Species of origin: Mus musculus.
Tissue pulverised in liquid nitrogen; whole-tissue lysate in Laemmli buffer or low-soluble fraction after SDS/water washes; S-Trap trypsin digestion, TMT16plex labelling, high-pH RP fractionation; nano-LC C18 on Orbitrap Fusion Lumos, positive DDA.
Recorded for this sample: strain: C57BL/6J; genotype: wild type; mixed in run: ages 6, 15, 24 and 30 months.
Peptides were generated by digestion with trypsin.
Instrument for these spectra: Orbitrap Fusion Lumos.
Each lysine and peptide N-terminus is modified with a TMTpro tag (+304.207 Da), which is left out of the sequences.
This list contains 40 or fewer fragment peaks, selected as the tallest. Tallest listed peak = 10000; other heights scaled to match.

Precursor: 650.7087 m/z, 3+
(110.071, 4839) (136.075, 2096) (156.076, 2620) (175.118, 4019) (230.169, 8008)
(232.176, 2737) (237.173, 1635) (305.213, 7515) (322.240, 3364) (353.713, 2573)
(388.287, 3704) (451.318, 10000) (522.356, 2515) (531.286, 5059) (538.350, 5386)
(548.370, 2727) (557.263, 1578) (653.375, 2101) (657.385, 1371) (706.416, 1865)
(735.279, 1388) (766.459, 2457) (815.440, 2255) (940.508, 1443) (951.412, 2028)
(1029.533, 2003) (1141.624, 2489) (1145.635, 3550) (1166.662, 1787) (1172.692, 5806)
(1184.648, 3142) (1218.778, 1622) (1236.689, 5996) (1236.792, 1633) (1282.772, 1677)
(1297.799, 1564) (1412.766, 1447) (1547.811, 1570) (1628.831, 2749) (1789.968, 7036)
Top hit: W(diox)KNDLDSK
Confidence in the match: 85%
Lower-ranked matches: other 15%
Theoretical neutral mass: 1949.1040 Da
Precursor error: +0.2 ppm
Share of listed intensity explained: 25%
Order not fixed by the main ion series: W1-D4
Peak identities:
(110.071, 4839)[?] (136.075, 2096)[?] (156.076, 2620)[?] (175.118, 4019)[?] (230.169, 8008)[?]
(232.176, 2737)[?] (237.173, 1635)[?] (305.213, 7515)[tag ion] (322.240, 3364)[?] (353.713, 2573)[?]
(388.287, 3704)[?] (451.318, 10000)[y1] (522.356, 2515)[?] (531.286, 5059)[?] (538.350, 5386)[y2]
(548.370, 2727)[?] (557.263, 1578)[?] (653.375, 2101)[y3] (657.385, 1371)[?] (706.416, 1865)[?]
(735.279, 1388)[?] (766.459, 2457)[y4] (815.440, 2255)[?] (940.508, 1443)[?] (951.412, 2028)[?]
(1029.533, 2003)[?] (1141.624, 2489)[?] (1145.635, 3550)[?] (1166.662, 1787)[?] (1172.692, 5806)[?]
(1184.648, 3142)[b4] (1218.778, 1622)[?] (1236.689, 5996)[?] (1236.792, 1633)[?] (1282.772, 1677)[?]
(1297.799, 1564)[?] (1412.766, 1447)[b6] (1547.811, 1570)[?] (1628.831, 2749)[?] (1789.968, 7036)[?]